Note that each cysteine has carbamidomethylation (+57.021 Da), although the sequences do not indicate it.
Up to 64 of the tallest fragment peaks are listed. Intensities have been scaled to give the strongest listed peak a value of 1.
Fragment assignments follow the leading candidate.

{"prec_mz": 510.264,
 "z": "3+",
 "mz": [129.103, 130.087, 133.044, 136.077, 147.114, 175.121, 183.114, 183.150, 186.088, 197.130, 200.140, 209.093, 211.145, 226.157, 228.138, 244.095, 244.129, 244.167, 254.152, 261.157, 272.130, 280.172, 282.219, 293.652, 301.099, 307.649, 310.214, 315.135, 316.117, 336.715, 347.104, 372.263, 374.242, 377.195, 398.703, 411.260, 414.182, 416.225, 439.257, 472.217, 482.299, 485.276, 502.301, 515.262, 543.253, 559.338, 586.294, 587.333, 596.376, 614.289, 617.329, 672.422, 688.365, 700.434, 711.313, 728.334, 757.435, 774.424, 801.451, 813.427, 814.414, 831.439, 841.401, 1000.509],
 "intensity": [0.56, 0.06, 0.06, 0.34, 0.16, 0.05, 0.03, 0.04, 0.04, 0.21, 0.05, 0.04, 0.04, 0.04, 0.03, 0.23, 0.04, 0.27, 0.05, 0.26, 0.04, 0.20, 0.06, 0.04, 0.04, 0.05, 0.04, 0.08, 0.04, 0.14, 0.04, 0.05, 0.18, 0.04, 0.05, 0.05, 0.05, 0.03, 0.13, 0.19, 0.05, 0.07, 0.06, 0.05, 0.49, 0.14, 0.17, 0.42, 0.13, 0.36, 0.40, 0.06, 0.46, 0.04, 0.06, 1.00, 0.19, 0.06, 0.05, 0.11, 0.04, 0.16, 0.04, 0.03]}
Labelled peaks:
129.103,y1-H2O
130.087,y1-NH3
147.114,y1
186.088,int. AN
244.095,int. DQ
244.129,y2-NH3
261.157,y2
272.130,b5^2
307.649,b6^2
316.117,int. DEA
374.242,y3
472.217,b4
485.276,y4-NH3
502.301,y4
515.262,a5
543.253,b5
586.294,a6
614.289,b6
617.329,y5
688.365,y6
711.313,b7-NH3
728.334,b7
801.451,y7
Best candidate: ARDEAANLADQLNK (99%)
Modified residues: none
Molecular formula: C62H105N21O24
Calculated monoisotopic mass: 1527.7641 Da
Explained intensity: 57%
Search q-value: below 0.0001
Observed mass: 1527.770 Da

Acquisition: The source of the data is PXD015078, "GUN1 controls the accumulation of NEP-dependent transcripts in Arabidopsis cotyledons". Organism(s): Arabidopsis thaliana. Conditions of this sample: strain: Col-0; genotype: wild type; material: seedlings (cotyledons); treatment: none (no lincomycin); time: 6 days after sowing; extract: soluble protein fraction. Digestion protease: trypsin. Acquisition was done on Q Exactive.